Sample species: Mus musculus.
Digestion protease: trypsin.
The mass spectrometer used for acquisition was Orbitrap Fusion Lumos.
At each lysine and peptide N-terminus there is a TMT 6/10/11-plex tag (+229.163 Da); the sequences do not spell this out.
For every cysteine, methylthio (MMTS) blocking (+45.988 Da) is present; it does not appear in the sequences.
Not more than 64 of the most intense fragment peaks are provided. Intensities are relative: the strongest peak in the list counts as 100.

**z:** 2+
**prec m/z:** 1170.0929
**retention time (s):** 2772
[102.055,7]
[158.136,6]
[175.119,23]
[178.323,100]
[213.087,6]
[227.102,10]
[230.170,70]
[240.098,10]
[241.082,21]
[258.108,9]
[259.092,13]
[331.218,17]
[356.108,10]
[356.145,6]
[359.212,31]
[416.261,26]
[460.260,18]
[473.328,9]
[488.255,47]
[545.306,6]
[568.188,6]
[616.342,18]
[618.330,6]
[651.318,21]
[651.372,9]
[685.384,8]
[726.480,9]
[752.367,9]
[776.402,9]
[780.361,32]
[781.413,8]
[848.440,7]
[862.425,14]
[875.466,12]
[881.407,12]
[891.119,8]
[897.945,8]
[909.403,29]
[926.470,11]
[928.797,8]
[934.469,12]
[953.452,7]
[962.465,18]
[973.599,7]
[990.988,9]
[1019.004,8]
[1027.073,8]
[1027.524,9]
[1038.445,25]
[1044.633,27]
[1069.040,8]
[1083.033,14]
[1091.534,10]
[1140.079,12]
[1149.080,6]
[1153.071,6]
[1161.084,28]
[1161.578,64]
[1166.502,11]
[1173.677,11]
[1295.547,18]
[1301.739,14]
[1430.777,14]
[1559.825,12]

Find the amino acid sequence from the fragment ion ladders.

Precursor: m/z 1170.0929; charge: 2+; neutral mass: 2338.171 Da.

We read the y series from the C-terminus, starting from water plus a proton (19.018):
y1 175.119: +156.101 = R
y3 416.261: +241.142 = perhaps L/I + Q (order unknown)
y4 545.306: +129.045 = E
y5 616.342: +71.036 = A
y6 973.599: +357.257 = K(+229.16)
y7 1044.633: +71.034 = A
y8 1173.677: +129.044 = E
y9 1301.739: +128.062 = Q
y10 1430.777: +129.038 = E
y11 1559.825: +129.048 = E
Difference between MH+ and the last y ion: 779.35 = unidentified residues

b ions: N-terminus first, starting mass one proton (1.007):
b1 359.212: +358.205 = E with the terminal +229.16
b2 488.255: +129.043 = maybe E
b3 651.318: +163.063 = Y
b4 780.361: +129.043 = E
b5 909.403: +129.042 = E
b6 1038.445: +129.042 = E
b7 1166.502: +128.057 = Q
b8 1295.547: +129.045 = E

The steps fix E<gap 129.043>YEEEQEAKAE<gap 241.142>R, where a mass stands for residues that they leave open.

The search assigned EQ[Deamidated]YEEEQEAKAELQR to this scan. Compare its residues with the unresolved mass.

129.043 = Q[Deamidated] (calculated 129.043)
241.142 = LQ (calculated 241.143)
Calculated mass 2338.169 Da; observed 2338.171 Da.

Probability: 99%
Peak assignments: 102.055 imm(E) | 175.119 y1 | 230.170 cleaved tag | 240.098 internal-EQ-H2O | 241.082 internal-EE-H2O | 258.108 internal-EQ | 259.092 internal-EE | 331.218 a1 | 359.212 b1 | 416.261 y3 | 460.260 a2 | 488.255 b2 | 545.306 y4 | 616.342 y5 | 651.318 b3 | 651.372 y9++ | 752.367 a4 | 780.361 b4 | 862.425 b10++ | 881.407 a5 | 897.945 b11++ | 909.403 b5 | 926.470 y13++ | 953.452 b12-H2O++ | 962.465 b12++ | 973.599 y6 | 990.988 y14++ | 1019.004 b13++ | 1038.445 b6 | 1044.633 y7 | 1083.033 b14++ | 1161.084 precursor-H2O++ | 1161.578 precursor-NH3++ | 1166.502 b7 | 1173.677 y8 | 1295.547 b8 | 1301.739 y9 | 1430.777 y10 | 1559.825 y11